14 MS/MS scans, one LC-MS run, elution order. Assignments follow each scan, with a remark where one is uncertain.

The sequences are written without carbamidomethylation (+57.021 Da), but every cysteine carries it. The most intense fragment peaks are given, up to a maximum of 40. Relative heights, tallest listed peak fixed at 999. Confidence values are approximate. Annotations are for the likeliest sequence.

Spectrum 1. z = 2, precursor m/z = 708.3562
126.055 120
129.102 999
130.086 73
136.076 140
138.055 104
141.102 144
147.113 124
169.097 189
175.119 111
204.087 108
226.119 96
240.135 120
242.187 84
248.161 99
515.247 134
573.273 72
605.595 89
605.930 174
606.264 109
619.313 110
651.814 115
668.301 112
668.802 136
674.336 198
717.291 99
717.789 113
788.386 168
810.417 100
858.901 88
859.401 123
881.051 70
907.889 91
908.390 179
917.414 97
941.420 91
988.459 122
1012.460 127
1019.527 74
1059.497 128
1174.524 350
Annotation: 129.102 -> y1-18; 130.086 -> y1-17; 147.113 -> y1; 242.187 -> b2; 248.161 -> y2; 651.814 -> y12^2; 674.336 -> y6; 788.386 -> y7; 917.414 -> y8; 988.459 -> y9; 1059.497 -> y10; 1174.524 -> y11
Plausible peptides: {"LKDAAENPDDVTK": "very strong"}
Elemental formula: C59H98N16O24; Mass error: +2.7 ppm

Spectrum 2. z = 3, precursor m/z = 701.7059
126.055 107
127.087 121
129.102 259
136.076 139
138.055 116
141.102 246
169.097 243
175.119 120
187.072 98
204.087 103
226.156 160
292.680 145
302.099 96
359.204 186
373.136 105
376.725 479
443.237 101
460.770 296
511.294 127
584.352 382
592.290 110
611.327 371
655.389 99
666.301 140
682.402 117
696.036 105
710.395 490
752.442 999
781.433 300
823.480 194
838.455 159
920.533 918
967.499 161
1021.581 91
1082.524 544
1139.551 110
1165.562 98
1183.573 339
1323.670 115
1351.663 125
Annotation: 141.102 -> internal PA-28; 169.097 -> internal PA; 175.119 -> y1; 187.072 -> internal GE; 226.156 -> internal PK; 292.680 -> y5^2; 302.099 -> internal GED; 359.204 -> y3; 373.136 -> internal AGED; 376.725 -> y7^2; 443.237 -> b4; 460.770 -> y9^2; 511.294 -> y10^2; 584.352 -> y5; 592.290 -> b12^2; 611.327 -> b6; 655.389 -> y6; 682.402 -> a7; 710.395 -> b7; 752.442 -> y7; 781.433 -> b8; 823.480 -> y8; 838.455 -> b9; 920.533 -> y9; 967.499 -> b10; 1021.581 -> y10; 1082.524 -> b11; 1165.562 -> b12-18; 1183.573 -> b12; 1323.670 -> a14; 1351.663 -> b14
Plausible peptides: {"RANTPAVAGEDTPAPAPKPSR": "very strong"}
Elemental formula: C89H147N29O30; Mass error: +4.3 ppm

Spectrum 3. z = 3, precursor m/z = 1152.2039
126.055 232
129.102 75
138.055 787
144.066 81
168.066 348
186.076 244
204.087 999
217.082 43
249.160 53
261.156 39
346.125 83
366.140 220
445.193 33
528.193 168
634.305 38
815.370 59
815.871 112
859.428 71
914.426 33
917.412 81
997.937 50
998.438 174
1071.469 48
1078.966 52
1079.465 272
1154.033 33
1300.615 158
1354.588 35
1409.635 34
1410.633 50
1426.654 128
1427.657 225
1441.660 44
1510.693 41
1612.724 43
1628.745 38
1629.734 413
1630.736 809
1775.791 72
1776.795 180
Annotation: 129.102 -> y1-18; 217.082 -> b2; 261.156 -> y2; 346.125 -> b3; 445.193 -> b4; 859.428 -> y7; 1300.615 -> y12; 1441.660 -> y28^2; 1628.745 -> b16
Plausible peptides: {"SEEVKPEDANASGTVNPAETQPSAADTRPEDNK": "strong"}
Elemental formula: C140H224N42O60; Mass error: +3.8 ppm

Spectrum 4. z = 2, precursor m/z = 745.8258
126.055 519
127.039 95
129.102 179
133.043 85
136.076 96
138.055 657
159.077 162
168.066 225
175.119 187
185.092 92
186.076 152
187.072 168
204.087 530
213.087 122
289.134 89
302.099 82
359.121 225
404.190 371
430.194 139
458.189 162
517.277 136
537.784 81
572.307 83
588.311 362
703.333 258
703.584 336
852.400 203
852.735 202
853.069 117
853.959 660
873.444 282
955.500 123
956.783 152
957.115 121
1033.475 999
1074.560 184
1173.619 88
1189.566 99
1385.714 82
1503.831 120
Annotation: 133.043 -> immonium C(cam); 159.077 -> a2; 175.119 -> y1; 187.072 -> b2; 302.099 -> b3; 359.121 -> b4; 404.190 -> y4; 430.194 -> a5; 458.189 -> b5; 517.277 -> y5; 588.311 -> y6; 873.444 -> y9; 1033.475 -> y10; 1189.566 -> y12
Plausible peptides: {"DADGVCEGVAIGGDR": "strong"}
Elemental formula: C58H95N19O25S; Mass error: -6.5 ppm

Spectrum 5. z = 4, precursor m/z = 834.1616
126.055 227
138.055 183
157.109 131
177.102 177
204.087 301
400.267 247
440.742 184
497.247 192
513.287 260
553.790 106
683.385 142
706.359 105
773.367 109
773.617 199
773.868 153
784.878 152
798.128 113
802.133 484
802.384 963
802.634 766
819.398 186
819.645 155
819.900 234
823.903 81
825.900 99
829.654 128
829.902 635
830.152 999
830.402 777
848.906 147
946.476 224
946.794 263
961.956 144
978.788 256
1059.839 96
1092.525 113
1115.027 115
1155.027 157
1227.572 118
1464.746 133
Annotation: 400.267 -> y3; 440.742 -> b7^2; 497.247 -> b4; 513.287 -> y8^2; 553.790 -> b9^2; 683.385 -> y6; 706.359 -> y11^2; 784.878 -> b13^2; 829.654 -> precursor-18^4; 829.902 -> precursor-17^4; 830.152 -> precursor-17^4 iso1; 830.402 -> precursor-17^4 iso2; 848.906 -> b14^2; 961.956 -> b16^2; 978.788 -> b24^3; 1059.839 -> y26^3; 1155.027 -> b19^2; 1227.572 -> y20^2
Plausible peptides: {"RPQDNLRPEGEFEQPEQEEWRPADRPK": "strong"}
Elemental formula: C143H217N45O48; Mass error: +7.5 ppm

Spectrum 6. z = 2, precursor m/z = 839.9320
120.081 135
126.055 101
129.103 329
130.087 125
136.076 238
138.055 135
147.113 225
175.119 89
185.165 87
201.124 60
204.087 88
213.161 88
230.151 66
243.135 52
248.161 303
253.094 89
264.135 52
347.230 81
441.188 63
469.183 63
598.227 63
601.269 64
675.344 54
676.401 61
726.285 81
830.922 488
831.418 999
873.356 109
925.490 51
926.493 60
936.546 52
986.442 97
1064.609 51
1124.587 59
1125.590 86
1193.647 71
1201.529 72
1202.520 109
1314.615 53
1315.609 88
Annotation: 120.081 -> immonium F; 129.103 -> y1-18; 130.087 -> y1-17; 136.076 -> immonium Y; 147.113 -> y1; 185.165 -> internal LV-28; 201.124 -> internal IS; 213.161 -> internal LV; 230.151 -> y2-18; 243.135 -> internal EL; 248.161 -> y2; 264.135 -> a2; 347.230 -> y3; 469.183 -> b4-17; 598.227 -> b5-17; 601.269 -> b10-18^2; 726.285 -> b6-17; 830.922 -> precursor-18^2; 831.418 -> precursor-17^2; 873.356 -> b7-17; 936.546 -> y8; 986.442 -> b8-17; 1064.609 -> y9; 1193.647 -> y10; 1201.529 -> b10-18; 1202.520 -> b10-17; 1314.615 -> b11-18; 1315.609 -> b11-17
Plausible peptides: {"QYGHEQFISELVTK": "very strong"}
Elemental formula: C76H115N19O24; Mass error: +7.9 ppm

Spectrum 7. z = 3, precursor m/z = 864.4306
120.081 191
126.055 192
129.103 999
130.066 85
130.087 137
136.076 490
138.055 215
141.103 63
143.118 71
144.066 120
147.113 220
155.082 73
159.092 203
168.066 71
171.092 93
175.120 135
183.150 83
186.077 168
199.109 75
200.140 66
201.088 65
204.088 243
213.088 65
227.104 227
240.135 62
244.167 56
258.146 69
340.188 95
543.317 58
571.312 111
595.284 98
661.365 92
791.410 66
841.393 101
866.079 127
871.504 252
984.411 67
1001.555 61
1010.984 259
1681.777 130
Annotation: 129.103 -> y1-18; 130.087 -> y1-17; 136.076 -> immonium Y; 147.113 -> y1; 200.140 -> b2; 258.146 -> y2-18; 340.188 -> internal ELP; 543.317 -> a5; 571.312 -> b5; 841.393 -> y13^2; 1010.984 -> y16^2; 1681.777 -> y13
Plausible peptides: {"KAEELPEIPDYERPDLEQYEK": "weak"}

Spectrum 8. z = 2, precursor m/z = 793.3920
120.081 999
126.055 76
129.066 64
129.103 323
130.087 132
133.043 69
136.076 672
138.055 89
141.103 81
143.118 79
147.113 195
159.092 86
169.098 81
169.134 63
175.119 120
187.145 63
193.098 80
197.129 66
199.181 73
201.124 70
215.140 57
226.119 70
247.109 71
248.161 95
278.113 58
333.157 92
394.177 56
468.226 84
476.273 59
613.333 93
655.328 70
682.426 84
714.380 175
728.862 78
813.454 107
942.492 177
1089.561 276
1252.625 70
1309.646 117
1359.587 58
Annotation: 120.081 -> immonium F; 129.103 -> y1-18; 130.087 -> y1-17; 133.043 -> immonium C(cam); 136.076 -> immonium Y; 147.113 -> y1; 199.181 -> a2; 1359.587 -> y11
Plausible peptides: {"ILCAEFLEANYDK": "weak", "ADFYRSPWVSETK": "very weak"}
Different peptides fit this precursor.

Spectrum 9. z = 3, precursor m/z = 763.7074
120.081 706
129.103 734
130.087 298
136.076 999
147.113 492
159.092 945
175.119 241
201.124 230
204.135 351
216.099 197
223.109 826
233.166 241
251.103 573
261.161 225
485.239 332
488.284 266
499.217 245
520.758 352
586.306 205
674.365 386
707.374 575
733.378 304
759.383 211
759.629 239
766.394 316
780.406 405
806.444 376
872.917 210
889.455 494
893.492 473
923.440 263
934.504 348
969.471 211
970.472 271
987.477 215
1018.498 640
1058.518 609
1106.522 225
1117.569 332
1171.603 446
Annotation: 120.081 -> immonium F; 129.103 -> y1-18; 130.087 -> y1-17; 136.076 -> immonium Y; 147.113 -> y1; 204.135 -> y2; 216.099 -> internal SQ; 223.109 -> a2; 251.103 -> b2; 499.217 -> internal PSQAD; 707.374 -> y6; 766.394 -> y14^2; 806.444 -> y7; 934.504 -> y8; 970.472 -> y18^2
Plausible peptides: {"SYVSGYTPSQADVQVFEQVGK": "strong"}
Elemental formula: C102H153N25O35; Mass error: +1.9 ppm

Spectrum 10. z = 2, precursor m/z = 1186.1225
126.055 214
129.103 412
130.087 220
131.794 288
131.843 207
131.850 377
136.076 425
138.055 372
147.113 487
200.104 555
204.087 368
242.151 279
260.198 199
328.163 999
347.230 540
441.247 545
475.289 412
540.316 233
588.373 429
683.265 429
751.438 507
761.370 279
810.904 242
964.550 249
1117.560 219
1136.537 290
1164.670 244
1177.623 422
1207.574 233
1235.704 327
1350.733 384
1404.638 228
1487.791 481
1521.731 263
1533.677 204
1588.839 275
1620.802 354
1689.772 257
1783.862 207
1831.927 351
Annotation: 129.103 -> y1-18; 130.087 -> y1-17; 136.076 -> immonium Y; 147.113 -> y1; 200.104 -> b2; 242.151 -> internal QL; 260.198 -> y2; 328.163 -> b3; 347.230 -> y3; 441.247 -> b4; 475.289 -> y4; 540.316 -> b5; 588.373 -> y5; 751.438 -> y6; 761.370 -> b14^2; 810.904 -> b15^2; 964.550 -> y8; 1136.537 -> b10; 1164.670 -> y10; 1207.574 -> b11; 1235.704 -> y11; 1350.733 -> y12; 1487.791 -> y13; 1521.731 -> b14; 1588.839 -> y14; 1620.802 -> b15; 1783.862 -> b16; 1831.927 -> y16
Plausible peptides: {"AQQLVDQTHDASLNVYLQSIK": "very strong"}
Elemental formula: C103H167N29O35; Mass error: +5.3 ppm

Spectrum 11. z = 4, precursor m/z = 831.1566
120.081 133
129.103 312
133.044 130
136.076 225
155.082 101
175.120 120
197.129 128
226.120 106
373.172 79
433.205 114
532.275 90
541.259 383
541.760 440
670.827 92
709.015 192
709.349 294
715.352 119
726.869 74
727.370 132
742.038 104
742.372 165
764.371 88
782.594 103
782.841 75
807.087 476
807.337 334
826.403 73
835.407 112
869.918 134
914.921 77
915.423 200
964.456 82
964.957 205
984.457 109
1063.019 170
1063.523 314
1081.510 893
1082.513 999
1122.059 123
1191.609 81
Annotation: 120.081 -> immonium F; 133.044 -> immonium C(cam); 136.076 -> immonium Y; 175.120 -> y1; 541.259 -> y9^2; 541.760 -> y9^2 iso1; 726.869 -> b13^2; 764.371 -> y6; 914.921 -> b16^2; 964.456 -> b17^2; 984.457 -> y8; 1081.510 -> y9; 1082.513 -> y9 iso1
Plausible peptides: {"AKDFAEINHGQQISECVITVPGYFNQAER": "strong"}
Elemental formula: C145H221N41O47S; Mass error: +2.7 ppm

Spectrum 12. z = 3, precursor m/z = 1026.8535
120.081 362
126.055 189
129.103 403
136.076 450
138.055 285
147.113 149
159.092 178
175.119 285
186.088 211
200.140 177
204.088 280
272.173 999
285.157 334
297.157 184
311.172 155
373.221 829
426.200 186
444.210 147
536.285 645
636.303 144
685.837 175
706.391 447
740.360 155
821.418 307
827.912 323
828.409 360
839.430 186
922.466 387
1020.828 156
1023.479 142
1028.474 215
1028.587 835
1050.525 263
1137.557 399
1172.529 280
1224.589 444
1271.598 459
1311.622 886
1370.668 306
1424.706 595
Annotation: 136.076 -> immonium Y; 175.119 -> y1; 186.088 -> internal GQ; 272.173 -> y2; 285.157 -> internal VGQ; 297.157 -> internal PAQ; 373.221 -> y3; 426.200 -> b5-18; 444.210 -> b5; 536.285 -> y4; 706.391 -> y6; 740.360 -> b8; 821.418 -> y7; 839.430 -> b9; 922.466 -> y8; 1023.479 -> b11-18; 1050.525 -> y9; 1137.557 -> y10; 1172.529 -> b12; 1224.589 -> y11; 1271.598 -> b13; 1311.622 -> y12; 1370.668 -> b14; 1424.706 -> y13
Plausible peptides: {"EAGVSPAQVDSMVVGQVISSSQTDGIYTPR": "very strong"}
Elemental formula: C130H212N36O48S; Mass error: +13.4 ppm

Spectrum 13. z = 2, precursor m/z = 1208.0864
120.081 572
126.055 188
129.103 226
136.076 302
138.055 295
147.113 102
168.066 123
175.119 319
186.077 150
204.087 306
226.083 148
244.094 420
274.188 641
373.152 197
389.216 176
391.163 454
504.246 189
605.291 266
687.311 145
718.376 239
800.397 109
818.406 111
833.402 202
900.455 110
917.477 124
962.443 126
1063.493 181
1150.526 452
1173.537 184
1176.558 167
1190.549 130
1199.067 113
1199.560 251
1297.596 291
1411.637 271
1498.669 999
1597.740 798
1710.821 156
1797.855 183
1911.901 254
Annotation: 120.081 -> immonium F; 175.119 -> y1; 226.083 -> b2-18; 244.094 -> b2; 274.188 -> y2; 373.152 -> b3-18; 389.216 -> y3; 391.163 -> b3; 504.246 -> b4; 605.291 -> y5; 687.311 -> b6-18; 718.376 -> y6; 800.397 -> b7-18; 818.406 -> b7; 833.402 -> y7; 900.455 -> b8-17; 917.477 -> b8; 962.443 -> y8; 1063.493 -> y9; 1150.526 -> y10; 1199.067 -> precursor-18^2; 1199.560 -> precursor-17^2; 1297.596 -> y11; 1411.637 -> y12; 1498.669 -> y13; 1597.740 -> y14; 1710.821 -> y15; 1797.855 -> y16; 1911.901 -> b17
Plausible peptides: {"ENFINSIVSNFSTEDITDDVR": "very strong"}
Elemental formula: C103H159N27O40; Mass error: +14.3 ppm

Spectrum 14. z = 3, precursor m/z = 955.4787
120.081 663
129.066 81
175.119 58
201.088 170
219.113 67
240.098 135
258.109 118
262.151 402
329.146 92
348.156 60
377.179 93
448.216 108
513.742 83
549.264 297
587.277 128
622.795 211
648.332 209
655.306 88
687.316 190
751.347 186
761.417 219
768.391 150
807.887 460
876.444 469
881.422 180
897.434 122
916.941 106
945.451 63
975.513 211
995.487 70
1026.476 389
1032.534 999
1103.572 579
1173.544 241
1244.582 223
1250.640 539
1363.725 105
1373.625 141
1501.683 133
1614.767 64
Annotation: 120.081 -> immonium F; 129.066 -> internal AG; 175.119 -> y1; 201.088 -> internal AE; 219.113 -> internal FA; 240.098 -> internal EQ-18; 258.109 -> internal EQ; 262.151 -> y2; 329.146 -> internal AEQ; 348.156 -> internal EFA; 377.179 -> y3; 448.216 -> y4; 549.264 -> y5; 648.332 -> y6; 655.306 -> b6; 761.417 -> y7; 768.391 -> b7; 876.444 -> y8; 897.434 -> b8; 975.513 -> y9; 1026.476 -> b9; 1032.534 -> y10; 1103.572 -> y11; 1173.544 -> b10; 1244.582 -> b11; 1250.640 -> y12; 1363.725 -> y13; 1373.625 -> b12; 1501.683 -> b13; 1614.767 -> b14
Plausible peptides: {"PLESNNIEEFAEQLFAGVDLVTADSR": "weak", "LPESNNIEEFAEQLFAGVDLVTADSR": "very weak"}
The peaks leave doubt about the order of one residue pair.

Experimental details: organism=Bombyx mori. Silkworm proteins, HILIC-enriched and trypsin-digested in solution (or gel bands in-gel digested), run on an Ultimate 3000 nano-HPLC with PepMap precolumn and a Q Exactive HF by LC-MS/MS. Recorded for this sample: extract: HILIC glycopeptide enrichment, trypsin in-solution digest. The enzyme used for digestion was trypsin. Fragment spectra were generated by HCD and measured on Q Exactive HF.